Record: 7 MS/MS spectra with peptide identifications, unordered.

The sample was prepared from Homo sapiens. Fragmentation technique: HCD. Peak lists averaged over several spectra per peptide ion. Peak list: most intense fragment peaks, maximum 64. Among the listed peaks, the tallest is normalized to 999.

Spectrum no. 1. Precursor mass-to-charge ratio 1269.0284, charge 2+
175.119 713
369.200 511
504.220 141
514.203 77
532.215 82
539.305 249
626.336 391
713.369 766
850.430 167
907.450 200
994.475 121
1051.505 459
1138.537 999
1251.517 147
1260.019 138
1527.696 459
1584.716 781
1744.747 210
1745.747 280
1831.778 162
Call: GSGSGWSSSC[Carbamidomethyl]GPYESGSGHSSGLGHR (confident)
Explained intensity: 98% | Cleavages seen: 15 of 25
Interpreted peaks:
- 1138.537: y(12)
- 1584.716: y(16)
- 713.369: y(7)
- 175.119: y(1)
- 369.200: y(3)
- 1051.505: y(11)
- 1527.696: y(15)
- 626.336: y(6)
- 1745.747: y(17) isotope
- 539.305: y(5)
- 1744.747: y(17)
- 907.450: y(9)
- 850.430: y(8)
- 1831.778: y(18)
- 504.220: a(6)
- 1260.019: precursor-H2O²⁺
- 994.475: y(10)
- 532.215: b(6)
- 514.203: b(6)-H2O

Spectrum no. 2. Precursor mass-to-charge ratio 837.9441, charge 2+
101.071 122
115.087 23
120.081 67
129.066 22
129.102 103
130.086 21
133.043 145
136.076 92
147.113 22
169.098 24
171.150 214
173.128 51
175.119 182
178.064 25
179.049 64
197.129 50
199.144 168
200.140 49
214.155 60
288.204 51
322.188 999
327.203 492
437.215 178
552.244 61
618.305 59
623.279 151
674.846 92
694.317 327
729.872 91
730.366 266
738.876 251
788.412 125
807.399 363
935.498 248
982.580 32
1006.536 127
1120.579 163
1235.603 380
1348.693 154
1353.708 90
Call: VVQIDNAKLAADDFR (confident)
Explained intensity: 87% | Cleavages seen: 14 of 14
Interpreted peaks:
- 322.188: y(2)
- 327.203: b(3)
- 1235.603: y(11)
- 807.399: y(7)
- 694.317: y(6)
- 730.366: y(13)-NH3²⁺
- 738.876: y(13)²⁺
- 935.498: y(8)
- 171.150: a(2)
- 175.119: y(1)
- 437.215: y(3)
- 199.144: b(2)
- 1120.579: y(10)
- 1348.693: y(12)
- 623.279: y(5)
- 1006.536: y(9)
- 788.412: y(14)²⁺
- 101.071: Imm-Q
- 674.846: y(12)²⁺
- 729.872: y(13)-H2O²⁺
- 1353.708: b(13)
- 120.081: Imm-F
- 552.244: y(4)
- 618.305: y(11)²⁺
- 200.140: int(AK)

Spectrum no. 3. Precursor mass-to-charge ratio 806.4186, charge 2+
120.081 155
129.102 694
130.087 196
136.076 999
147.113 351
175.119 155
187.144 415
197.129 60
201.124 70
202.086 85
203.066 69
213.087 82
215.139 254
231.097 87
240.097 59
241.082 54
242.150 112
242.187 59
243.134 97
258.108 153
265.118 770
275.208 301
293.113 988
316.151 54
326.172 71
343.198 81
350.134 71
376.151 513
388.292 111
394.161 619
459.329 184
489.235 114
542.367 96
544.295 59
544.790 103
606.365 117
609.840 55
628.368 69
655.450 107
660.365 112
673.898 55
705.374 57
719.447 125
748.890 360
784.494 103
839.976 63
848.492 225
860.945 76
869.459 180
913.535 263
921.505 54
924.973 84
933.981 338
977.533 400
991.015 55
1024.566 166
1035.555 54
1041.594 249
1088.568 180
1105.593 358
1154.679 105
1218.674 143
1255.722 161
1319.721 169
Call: YETLQEELM[Oxidation]ALKK (confident)
Explained intensity: 82% | Cleavages seen: 11 of 12
Interpreted peaks:
- 136.076: Imm-Y
- 293.113: b(2)
- 265.118: a(2)
- 129.102: y(1)-H2O
- 394.161: b(3)
- 376.151: b(3)-H2O
- 187.144: int(TL-CO)
- 977.533: y(8)
- 1105.593: y(9)
- 147.113: y(1)
- 275.208: y(2)
- 913.535: y(8)-CH4SO
- 215.139: int(TL)
- 1041.594: y(9)-CH4SO
- 848.492: y(7)
- 130.087: y(1)-NH3
- 459.329: y(4)
- 1088.568: y(9)-NH3
- 1319.721: y(11)
- 1255.722: y(11)-CH4SO
- 258.108: int(QE)
- 1218.674: y(10)
- 719.447: y(6)
- 606.365: y(5)
- 489.235: b(4)-H2O
- 660.365: y(11)²⁺
- 242.150: int(LQ)
- 388.292: y(3)
- 655.450: y(6)-CH4SO
- 1154.679: y(10)-CH4SO
- 544.790: y(9)-NH3²⁺
- 784.494: y(7)-CH4SO
- 243.134: int(EL)
- 542.367: y(5)-CH4SO
- 231.097: int(ET)
- 213.087: int(ET-H2O)
- 343.198: int(TLQ)
- 628.368: y(11)-CH4SO²⁺
- 197.129: int(TL-H2O)
- 242.187: int(LK)
- 544.295: y(9)-H2O²⁺
- 240.097: int(QE-H2O)
- 609.840: y(10)²⁺

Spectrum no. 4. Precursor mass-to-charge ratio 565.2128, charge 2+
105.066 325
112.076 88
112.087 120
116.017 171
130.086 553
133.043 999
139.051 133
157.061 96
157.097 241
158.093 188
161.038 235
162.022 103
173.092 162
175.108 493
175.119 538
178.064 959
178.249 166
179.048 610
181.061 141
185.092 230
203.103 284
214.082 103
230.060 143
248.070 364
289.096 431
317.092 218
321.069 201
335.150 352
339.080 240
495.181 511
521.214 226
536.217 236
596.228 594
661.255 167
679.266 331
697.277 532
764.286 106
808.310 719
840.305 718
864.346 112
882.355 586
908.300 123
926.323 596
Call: SC[Carbamidomethyl]GQTTC[Carbamidomethyl]C[Carbamidomethyl]R (confident)
Explained intensity: 42% | Cleavages seen: 6 of 8
Interpreted peaks:
- 133.043: Imm-C(cam)
- 808.310: y(6)-NH3
- 596.228: y(4)
- 882.355: y(7)
- 175.119: y(1)
- 697.277: y(5)
- 495.181: y(3)
- 248.070: b(2)
- 335.150: y(2)
- 679.266: y(5)-H2O
- 158.093: y(1)-NH3
- 230.060: b(2)-H2O
- 112.087: Imm-R-NH3
- 864.346: y(7)-H2O

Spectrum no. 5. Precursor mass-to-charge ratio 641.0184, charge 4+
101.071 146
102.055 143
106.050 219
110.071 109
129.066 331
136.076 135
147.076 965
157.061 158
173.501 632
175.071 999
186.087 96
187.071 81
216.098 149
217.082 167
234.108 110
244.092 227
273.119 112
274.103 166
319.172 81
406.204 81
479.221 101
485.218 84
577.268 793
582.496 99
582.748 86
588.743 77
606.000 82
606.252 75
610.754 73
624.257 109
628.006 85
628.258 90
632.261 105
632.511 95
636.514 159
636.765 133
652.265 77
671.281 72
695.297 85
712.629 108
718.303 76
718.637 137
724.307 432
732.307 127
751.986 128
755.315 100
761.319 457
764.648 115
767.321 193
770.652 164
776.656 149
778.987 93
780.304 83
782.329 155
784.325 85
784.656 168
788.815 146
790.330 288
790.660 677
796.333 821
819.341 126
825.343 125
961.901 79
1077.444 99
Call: SSSSGQHGSGLGESSGFGHHESSSGQS (fairly confident)
Explained intensity: 47% | Cleavages seen: 7 of 26
Interpreted peaks:
- 175.071: b(2)
- 147.076: a(2)
- 796.333: y(25)³⁺
- 244.092: b(3)-H2O
- 106.050: y(1)
- 767.321: y(24)³⁺
- 217.082: y(2)-NH3
- 274.103: y(3)-NH3
- 636.514: precursor-H2O⁴⁺
- 157.061: b(2)-H2O
- 776.656: b(25)³⁺
- 216.098: y(2)-H2O
- 788.815: y(16)²⁺
- 101.071: Imm-Q
- 102.055: Imm-E
- 636.765: precursor-NH3⁴⁺
- 819.341: b(26)³⁺
- 825.343: y(26)³⁺
- 273.119: y(3)-H2O
- 234.108: y(2)
- 110.071: Imm-H
- 479.221: int(FGHH)
- 186.087: int(GQ)
- 780.304: y(16)-NH3²⁺
- 187.071: int(GE)
- 652.265: y(13)²⁺

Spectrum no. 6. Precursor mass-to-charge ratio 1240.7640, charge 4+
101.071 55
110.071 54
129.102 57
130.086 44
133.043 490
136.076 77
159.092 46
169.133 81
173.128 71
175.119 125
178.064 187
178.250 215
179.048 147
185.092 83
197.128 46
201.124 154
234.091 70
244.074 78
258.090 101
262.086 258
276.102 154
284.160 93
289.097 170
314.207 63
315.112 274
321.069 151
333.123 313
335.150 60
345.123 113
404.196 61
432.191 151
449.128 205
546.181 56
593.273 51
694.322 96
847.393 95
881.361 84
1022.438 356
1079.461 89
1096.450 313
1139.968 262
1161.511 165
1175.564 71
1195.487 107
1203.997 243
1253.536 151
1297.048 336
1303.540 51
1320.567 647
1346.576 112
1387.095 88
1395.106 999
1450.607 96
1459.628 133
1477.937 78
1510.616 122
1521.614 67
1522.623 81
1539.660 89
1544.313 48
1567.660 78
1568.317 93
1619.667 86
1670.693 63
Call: C[Carbamidomethyl]TAVVC[Carbamidomethyl]RPC[Carbamidomethyl]C[Carbamidomethyl]WATTC[Carbamidomethyl]C[Carbamidomethyl]QPVSVQSPC[Carbamidomethyl]C[Carbamidomethyl]RPPC[Carbamidomethyl]GQPTPC[Carbamidomethyl]STTC[Carbamidomethyl]R (fairly confident)
Explained intensity: 62% | Cleavages seen: 16 of 40
Interpreted peaks:
- 1395.106: y(24)²⁺
- 133.043: a(1)
- 1297.048: y(22)²⁺
- 333.123: b(3)
- 1096.450: y(18)²⁺
- 315.112: b(3)-H2O
- 1139.968: y(19)²⁺
- 262.086: b(2)
- 1203.997: y(20)²⁺
- 449.128: int(C[Carbamidomethyl]C[Carbamidomethyl]Q)
- 289.097: int(C[Carbamidomethyl]Q)
- 432.191: b(4)
- 1253.536: y(21)²⁺
- 321.069: int(C[Carbamidomethyl]C[Carbamidomethyl])
- 175.119: y(1)
- 345.123: int(SPC[Carbamidomethyl])
- 1346.576: y(23)²⁺
- 1195.487: y(20)-NH3²⁺
- 258.090: int(PC[Carbamidomethyl])
- 847.393: b(7)
- 284.160: int(PVS)
- 1079.461: y(9)
- 881.361: y(7)
- 185.092: int(SP)
- 169.133: int(PV-CO)
- 1522.623: b(12) isotope
- 244.074: b(2)-H2O
- 234.091: a(2)
- 1521.614: b(12)
- 404.196: a(4)
- 335.150: y(2)
- 546.181: int(C[Carbamidomethyl]C[Carbamidomethyl]QP)
- 101.071: Imm-Q
- 159.092: Imm-W
- 197.128: int(PV)

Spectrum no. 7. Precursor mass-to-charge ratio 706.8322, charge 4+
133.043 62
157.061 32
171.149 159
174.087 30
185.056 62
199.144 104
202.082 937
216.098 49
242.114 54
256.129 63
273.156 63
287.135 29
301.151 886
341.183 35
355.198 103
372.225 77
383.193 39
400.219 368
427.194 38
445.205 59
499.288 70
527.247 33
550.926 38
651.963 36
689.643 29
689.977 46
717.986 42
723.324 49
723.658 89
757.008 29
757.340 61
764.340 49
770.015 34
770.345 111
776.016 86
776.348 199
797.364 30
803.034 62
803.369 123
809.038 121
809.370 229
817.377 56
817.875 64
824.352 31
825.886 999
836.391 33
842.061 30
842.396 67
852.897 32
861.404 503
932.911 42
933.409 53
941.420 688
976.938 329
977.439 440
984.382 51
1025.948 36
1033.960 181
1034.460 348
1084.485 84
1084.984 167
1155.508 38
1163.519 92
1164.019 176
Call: SNVVVGTTNAC[Carbamidomethyl]APSARVGVC[Carbamidomethyl]GGSC[Carbamidomethyl]KRC[Carbamidomethyl] (confident)
Explained intensity: 90% | Cleavages seen: 13 of 26
Interpreted peaks:
- 825.886: y(15)²⁺
- 202.082: b(2)
- 301.151: b(3)
- 941.420: y(17)²⁺
- 861.404: y(16)²⁺
- 977.439: y(18)²⁺ isotope
- 400.219: b(4)
- 1034.460: y(19)²⁺ isotope
- 976.938: y(18)²⁺
- 809.370: y(23)³⁺ isotope
- 776.348: y(22)³⁺ isotope
- 1033.960: y(19)²⁺
- 1164.019: y(22)²⁺ isotope
- 1084.984: y(20)²⁺ isotope
- 171.149: int(VV-CO)
- 809.038: y(23)³⁺
- 199.144: int(VV)
- 1163.519: y(22)²⁺
- 723.658: y(20)³⁺ isotope
- 776.016: y(22)³⁺
- 1084.485: y(20)²⁺
- 372.225: a(4)
- 499.288: b(5)
- 842.396: y(24)³⁺ isotope
- 817.875: y(15)-NH3²⁺ isotope
- 256.129: int(APS)
- 273.156: a(3)
- 133.043: Imm-C(cam)
- 185.056: b(2)-NH3
- 757.340: y(21)³⁺ isotope
- 817.377: y(15)-NH3²⁺
- 933.409: y(17)-NH3²⁺ isotope
- 984.382: y(8)
- 216.098: int(TN)
- 723.324: y(20)³⁺
- 689.977: y(19)³⁺ isotope
- 932.911: y(17)-NH3²⁺
- 383.193: b(4)-NH3
- 550.926: y(15)³⁺
- 852.897: y(16)-NH3²⁺
- 824.352: y(7)
- 842.061: y(24)³⁺
- 174.087: a(2)
- 287.135: int(TNA)
- 757.008: y(21)³⁺
- 689.643: y(19)³⁺